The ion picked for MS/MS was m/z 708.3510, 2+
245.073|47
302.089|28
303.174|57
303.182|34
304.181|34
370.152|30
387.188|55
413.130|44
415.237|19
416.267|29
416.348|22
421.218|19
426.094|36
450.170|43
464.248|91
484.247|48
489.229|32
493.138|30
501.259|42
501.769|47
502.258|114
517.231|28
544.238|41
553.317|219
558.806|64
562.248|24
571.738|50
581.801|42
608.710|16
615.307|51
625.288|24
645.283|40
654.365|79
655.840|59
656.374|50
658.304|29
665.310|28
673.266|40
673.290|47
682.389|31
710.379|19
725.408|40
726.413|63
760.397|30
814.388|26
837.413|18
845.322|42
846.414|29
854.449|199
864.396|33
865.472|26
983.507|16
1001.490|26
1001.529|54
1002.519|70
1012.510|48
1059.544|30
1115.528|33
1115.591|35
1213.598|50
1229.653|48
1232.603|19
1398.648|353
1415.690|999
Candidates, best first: {"GEDLFEATHIQR": "almost certain, 99%"}
Modified residues: none
Error: +2.4 ppm
Explained intensity: 46%
Bond coverage: 8 of 11
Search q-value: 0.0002
Protein: tRNA synthetase class I, catalytic domain protein (CCNA_02288, A0A0H3CAA8)
Residues: 212-223
Organism: Caulobacter vibrioides
Neutral mass: 1414.687 Da
Assigned peaks: y2 = 303.174; y3 = 416.267; y8++ = 501.259; b5-H2O = 544.238; y4 = 553.317; b5 = 562.248; y10++ = 615.307; y5 = 654.365; b6-H2O = 673.290; y6 = 725.408; y7-NH3 = 837.413; y7 = 854.449; y8-H2O = 983.507; y8 = 1001.529; prec = 1415.690

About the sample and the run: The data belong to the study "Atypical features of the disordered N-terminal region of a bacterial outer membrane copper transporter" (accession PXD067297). In terms of species, the sample is from Caulobacter vibrioides NA1000. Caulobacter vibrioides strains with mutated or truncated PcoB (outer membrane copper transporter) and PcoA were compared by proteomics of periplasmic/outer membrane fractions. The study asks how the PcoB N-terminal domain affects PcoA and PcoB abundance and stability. Peptides were produced with trypsin as the protease. The data come from timsTOF Pro.